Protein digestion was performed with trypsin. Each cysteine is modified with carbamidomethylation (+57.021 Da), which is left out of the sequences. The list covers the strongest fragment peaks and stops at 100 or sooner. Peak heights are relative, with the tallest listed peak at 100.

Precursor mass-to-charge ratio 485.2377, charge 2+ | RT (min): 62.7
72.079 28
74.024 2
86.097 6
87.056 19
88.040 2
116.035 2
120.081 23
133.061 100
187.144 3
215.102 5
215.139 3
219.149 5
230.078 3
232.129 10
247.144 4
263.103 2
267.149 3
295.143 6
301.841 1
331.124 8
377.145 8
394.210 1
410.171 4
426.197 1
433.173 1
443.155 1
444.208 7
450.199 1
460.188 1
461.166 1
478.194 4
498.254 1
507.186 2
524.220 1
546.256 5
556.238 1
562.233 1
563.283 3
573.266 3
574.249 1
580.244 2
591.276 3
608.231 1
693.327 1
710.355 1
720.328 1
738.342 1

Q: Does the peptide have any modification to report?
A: No, none.

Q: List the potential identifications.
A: LTNDFFVN
How sure: 98%

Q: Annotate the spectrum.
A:
  72.079 immonium V
  86.097 immonium L/I
  87.056 immonium N
  88.040 immonium D
  116.035 y1-NH3
  120.081 immonium F
  133.061 y1
  187.144 a2
  215.102 y2-NH3
  215.139 b2
  219.149 internal FV-CO
  230.078 internal ND
  232.129 y2
  247.144 internal FV
  263.103 internal DF
  267.149 internal FF-CO
  295.143 internal FF
  331.124 internal TND
  377.145 internal NDF
  394.210 internal FFV
  410.171 internal DFF
  426.197 b4-H2O
  444.208 b4
  478.194 internal TNDF
  563.283 a5
  573.266 b5-H2O
  574.249 b5-NH3
  591.276 b5
  710.355 a6
  720.328 b6-H2O
  738.342 b6

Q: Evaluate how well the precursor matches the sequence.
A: The error is +0.5 ppm, given a calculated m/z of 485.2374.

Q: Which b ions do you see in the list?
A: b2, b4, b5 and b6.

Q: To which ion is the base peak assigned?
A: m/z 133.061 represents y1, namely the last residue (N), charge 1+.